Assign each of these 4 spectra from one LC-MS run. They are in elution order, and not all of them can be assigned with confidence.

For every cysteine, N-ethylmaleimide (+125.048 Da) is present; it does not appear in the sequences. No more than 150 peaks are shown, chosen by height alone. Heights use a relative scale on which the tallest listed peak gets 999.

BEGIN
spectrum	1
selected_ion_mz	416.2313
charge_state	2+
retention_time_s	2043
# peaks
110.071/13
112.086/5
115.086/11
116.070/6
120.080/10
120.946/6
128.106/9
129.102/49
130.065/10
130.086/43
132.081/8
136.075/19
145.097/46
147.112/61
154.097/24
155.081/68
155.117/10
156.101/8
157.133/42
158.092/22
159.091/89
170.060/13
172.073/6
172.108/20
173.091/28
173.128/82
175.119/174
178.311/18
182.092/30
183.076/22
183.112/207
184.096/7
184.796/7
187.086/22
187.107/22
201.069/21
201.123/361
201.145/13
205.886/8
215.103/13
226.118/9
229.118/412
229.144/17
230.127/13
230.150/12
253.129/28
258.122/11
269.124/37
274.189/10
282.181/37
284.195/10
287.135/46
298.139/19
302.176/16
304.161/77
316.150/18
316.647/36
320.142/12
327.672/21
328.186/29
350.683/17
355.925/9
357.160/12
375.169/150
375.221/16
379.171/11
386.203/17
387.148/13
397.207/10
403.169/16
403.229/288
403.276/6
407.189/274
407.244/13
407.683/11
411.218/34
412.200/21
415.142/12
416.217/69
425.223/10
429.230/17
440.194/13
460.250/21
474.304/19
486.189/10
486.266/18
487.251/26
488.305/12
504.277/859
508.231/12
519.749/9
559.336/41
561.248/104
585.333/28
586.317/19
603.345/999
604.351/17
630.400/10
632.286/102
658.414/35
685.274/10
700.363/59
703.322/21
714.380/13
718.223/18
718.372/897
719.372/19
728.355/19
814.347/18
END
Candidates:
1. LDVTVER - 0.95
Matched peaks:
112.086	imm R-NH3
158.092	y1-NH3
175.119	y1
187.107	internal-DV-CO
201.123	a2
215.103	internal-DV
229.118	b2
287.135	y2-NH3
298.139	internal-DVT-H2O
302.176	y5++
304.161	y2
316.150	internal-DVT
328.186	b3
350.683	y6-H2O++
386.203	y3-NH3
403.229	y3
429.230	b4
486.266	y4-H2O
487.251	y4-NH3
504.277	y4
585.333	y5-H2O
586.317	y5-NH3
603.345	y5
604.351	y5 13C
700.363	y6-H2O
718.372	y6
719.372	y6 13C

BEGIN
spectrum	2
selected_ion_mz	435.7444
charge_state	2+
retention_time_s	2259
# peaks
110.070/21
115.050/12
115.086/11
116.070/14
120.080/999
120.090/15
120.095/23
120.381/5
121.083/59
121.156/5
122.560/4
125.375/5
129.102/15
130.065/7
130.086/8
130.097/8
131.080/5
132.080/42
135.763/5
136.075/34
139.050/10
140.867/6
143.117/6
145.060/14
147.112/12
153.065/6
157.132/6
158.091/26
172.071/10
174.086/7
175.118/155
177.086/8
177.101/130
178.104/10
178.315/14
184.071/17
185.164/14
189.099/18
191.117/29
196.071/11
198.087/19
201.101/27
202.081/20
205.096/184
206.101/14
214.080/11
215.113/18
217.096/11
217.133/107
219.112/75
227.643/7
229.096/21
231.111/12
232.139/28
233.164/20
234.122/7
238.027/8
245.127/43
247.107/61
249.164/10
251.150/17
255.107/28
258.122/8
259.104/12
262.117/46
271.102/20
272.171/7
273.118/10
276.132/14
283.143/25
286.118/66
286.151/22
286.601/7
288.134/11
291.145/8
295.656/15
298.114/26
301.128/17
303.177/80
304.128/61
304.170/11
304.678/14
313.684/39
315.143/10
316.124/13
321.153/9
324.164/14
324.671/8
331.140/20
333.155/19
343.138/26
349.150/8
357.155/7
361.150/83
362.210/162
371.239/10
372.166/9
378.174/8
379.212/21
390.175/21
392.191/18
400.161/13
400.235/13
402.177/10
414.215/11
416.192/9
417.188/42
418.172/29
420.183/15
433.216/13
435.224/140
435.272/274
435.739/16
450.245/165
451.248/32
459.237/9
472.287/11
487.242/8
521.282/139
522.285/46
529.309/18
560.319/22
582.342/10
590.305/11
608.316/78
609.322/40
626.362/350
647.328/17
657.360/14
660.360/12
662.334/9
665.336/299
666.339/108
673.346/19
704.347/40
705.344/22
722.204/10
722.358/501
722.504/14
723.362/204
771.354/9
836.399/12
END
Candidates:
1. FPPGTPVR - 0.85
Matched peaks:
120.080	imm F
158.091	y1-NH3
175.118	y1
217.133	a2
227.643	y4-H2O++
245.127	b2
304.678	y6-H2O++
313.684	y6++
362.210	y7++
371.239	y3
472.287	y4
529.309	y5
626.362	y6

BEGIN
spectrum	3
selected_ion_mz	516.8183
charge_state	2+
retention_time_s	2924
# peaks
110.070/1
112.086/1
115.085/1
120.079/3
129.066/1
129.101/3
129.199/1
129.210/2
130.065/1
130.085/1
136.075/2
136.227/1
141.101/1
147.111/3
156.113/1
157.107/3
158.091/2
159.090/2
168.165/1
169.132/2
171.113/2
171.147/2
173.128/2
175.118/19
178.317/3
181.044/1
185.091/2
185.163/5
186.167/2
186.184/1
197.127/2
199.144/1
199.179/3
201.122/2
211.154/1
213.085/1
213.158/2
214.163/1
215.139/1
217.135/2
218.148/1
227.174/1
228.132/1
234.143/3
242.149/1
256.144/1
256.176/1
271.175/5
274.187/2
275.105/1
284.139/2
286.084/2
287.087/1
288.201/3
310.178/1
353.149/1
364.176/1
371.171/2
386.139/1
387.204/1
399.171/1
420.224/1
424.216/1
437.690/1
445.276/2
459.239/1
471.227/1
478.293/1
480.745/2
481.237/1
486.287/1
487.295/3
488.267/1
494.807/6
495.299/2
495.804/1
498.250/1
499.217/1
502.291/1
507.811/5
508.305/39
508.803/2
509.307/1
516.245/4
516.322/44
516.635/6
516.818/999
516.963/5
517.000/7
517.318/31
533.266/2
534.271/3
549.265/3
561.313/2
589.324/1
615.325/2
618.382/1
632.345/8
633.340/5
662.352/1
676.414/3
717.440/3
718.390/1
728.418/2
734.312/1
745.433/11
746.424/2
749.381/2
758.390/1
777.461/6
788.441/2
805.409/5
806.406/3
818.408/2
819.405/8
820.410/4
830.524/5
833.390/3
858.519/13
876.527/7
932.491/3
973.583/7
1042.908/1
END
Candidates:
1. RVTGFAILR - 0.95
Matched peaks:
112.086	imm R-NH3
120.079	imm F
157.107	y1-H2O
158.091	y1-NH3
173.128	internal-VT-CO
175.118	y1
199.179	internal-IL-CO
201.122	internal-VT
227.174	internal-IL
256.176	b2
271.175	y2-NH3
288.201	y2
507.811	parent-H2O++
508.305	parent-NH3++
508.803	parent-NH3++ 13C
509.307	parent-NH3++ 13C2
516.818	parent++
517.318	parent++ 13C
561.313	b5
615.325	b6-NH3
632.345	b6
676.414	y6
717.440	a7
728.418	b7-NH3
745.433	b7
777.461	y7
830.524	a8
858.519	b8
876.527	y8

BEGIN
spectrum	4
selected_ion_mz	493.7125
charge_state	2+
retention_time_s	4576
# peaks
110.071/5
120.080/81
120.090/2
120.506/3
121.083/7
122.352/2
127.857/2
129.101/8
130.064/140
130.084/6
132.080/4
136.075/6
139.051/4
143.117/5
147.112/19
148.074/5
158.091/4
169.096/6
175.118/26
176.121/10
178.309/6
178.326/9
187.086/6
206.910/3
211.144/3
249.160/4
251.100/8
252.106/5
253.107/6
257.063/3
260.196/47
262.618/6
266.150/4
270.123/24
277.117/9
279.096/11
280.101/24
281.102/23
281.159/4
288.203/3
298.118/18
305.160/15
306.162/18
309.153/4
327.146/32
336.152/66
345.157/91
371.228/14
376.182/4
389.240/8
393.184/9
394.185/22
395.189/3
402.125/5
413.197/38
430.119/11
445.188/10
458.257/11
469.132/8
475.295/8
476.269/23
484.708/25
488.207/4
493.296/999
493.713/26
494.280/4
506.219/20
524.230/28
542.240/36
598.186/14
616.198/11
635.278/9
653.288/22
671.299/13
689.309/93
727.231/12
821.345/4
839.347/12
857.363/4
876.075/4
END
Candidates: none found

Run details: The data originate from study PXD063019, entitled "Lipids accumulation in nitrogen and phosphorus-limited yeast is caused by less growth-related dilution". Organisms in this study: Yarrowia lipolytica and Rhodotorula toruloides. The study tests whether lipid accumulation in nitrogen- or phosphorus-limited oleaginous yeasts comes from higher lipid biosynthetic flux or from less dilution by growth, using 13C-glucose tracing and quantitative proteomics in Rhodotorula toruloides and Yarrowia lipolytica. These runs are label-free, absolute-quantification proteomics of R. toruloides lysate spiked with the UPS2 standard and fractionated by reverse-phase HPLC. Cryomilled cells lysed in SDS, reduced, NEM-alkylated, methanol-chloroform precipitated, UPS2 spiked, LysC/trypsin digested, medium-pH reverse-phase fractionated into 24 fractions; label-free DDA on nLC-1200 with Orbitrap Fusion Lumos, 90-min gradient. Sample conditions: strain: IFO0880; material: cells; method: label-free data-dependent acquisition, Orbitrap Fusion Lumos. For digestion, trypsin was used. Ions fragmented via HCD.